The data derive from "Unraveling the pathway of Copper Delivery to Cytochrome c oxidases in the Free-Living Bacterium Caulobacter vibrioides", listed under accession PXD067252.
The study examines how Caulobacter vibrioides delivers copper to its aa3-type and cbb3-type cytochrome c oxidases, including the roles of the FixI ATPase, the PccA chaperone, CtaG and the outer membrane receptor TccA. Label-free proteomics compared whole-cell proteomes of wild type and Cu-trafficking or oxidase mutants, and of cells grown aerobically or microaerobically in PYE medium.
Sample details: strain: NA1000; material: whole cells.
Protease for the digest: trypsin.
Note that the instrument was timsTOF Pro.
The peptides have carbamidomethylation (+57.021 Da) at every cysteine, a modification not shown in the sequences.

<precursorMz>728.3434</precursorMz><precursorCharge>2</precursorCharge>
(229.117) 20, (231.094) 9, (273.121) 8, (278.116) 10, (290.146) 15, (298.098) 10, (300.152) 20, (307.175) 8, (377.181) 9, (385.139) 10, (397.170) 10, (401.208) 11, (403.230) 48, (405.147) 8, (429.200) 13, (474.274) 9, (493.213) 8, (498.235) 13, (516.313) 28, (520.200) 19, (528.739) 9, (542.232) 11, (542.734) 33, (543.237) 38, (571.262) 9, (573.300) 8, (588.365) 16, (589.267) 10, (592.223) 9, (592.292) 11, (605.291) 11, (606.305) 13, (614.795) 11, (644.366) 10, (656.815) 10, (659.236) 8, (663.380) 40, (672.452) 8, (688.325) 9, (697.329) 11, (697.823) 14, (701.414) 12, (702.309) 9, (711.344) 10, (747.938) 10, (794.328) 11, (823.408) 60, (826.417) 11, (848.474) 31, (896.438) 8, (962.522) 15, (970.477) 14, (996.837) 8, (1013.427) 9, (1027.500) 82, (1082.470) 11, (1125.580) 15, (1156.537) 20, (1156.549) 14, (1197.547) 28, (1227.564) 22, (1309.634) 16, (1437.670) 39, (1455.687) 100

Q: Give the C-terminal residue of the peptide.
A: R (arginine).

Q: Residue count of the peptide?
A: 12 residues.

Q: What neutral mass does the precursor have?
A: A neutral mass of 1454.672 Da follows from (m/z − 1.00728) × 2.

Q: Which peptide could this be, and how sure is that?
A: LDAEGFCFIIDR
Match probability: 0.90
Close rivals: none

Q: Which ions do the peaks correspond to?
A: 229.117 = b2, 273.121 = y2-17, 290.146 = y2, 300.152 = b3, 403.230 = y3, 429.200 = b4, 516.313 = y4, 605.291 = y10-18^2, 663.380 = y5, 823.408 = y6, 970.477 = y7, 1027.500 = y8, 1156.549 = y9, 1227.564 = y10, 1455.687 = precursor

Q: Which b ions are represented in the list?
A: b2, b3 and b4.

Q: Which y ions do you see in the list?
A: y2, y3, y4, y5, y6, y7, y8, y9 and y10.

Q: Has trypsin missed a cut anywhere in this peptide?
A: Zero.